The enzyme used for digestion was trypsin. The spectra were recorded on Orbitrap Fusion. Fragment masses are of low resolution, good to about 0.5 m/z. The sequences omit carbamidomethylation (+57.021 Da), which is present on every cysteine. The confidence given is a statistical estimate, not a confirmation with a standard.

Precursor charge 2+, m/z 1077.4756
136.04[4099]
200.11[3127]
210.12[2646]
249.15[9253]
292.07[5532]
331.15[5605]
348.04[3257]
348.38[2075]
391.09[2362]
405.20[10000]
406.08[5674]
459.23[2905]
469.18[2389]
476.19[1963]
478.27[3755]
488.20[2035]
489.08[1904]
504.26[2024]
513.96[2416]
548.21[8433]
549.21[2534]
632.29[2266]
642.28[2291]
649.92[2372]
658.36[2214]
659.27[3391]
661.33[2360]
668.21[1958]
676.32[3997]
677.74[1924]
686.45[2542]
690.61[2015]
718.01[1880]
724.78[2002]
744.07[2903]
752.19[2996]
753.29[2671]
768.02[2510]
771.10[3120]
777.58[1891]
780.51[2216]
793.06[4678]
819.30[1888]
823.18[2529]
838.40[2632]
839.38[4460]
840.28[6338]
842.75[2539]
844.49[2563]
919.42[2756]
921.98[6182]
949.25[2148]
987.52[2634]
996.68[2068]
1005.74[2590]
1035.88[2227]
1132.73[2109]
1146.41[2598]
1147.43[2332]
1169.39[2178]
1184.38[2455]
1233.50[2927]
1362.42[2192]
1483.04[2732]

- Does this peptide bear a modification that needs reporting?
  No, there is none to report.

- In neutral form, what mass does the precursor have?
  With 1.00728 as the proton mass, (m/z − 1.00728) × 2 = 2152.937 Da.

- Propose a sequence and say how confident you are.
  LYQVSSNESCFYQAENSK
Confidence: 0.99

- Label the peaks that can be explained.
  136.04  imm Y
249.15  a2
331.15  y3-NH3
348.04  y3
405.20  b3
459.23  y4-H2O
476.19  a4
504.26  b4
548.21  y5
549.21  y5+i
659.27  y6-NH3
661.33  b6-NH3
676.32  y6
839.38  y7
1146.41  y9
1147.43  y9+i
1233.50  y10
1362.42  y11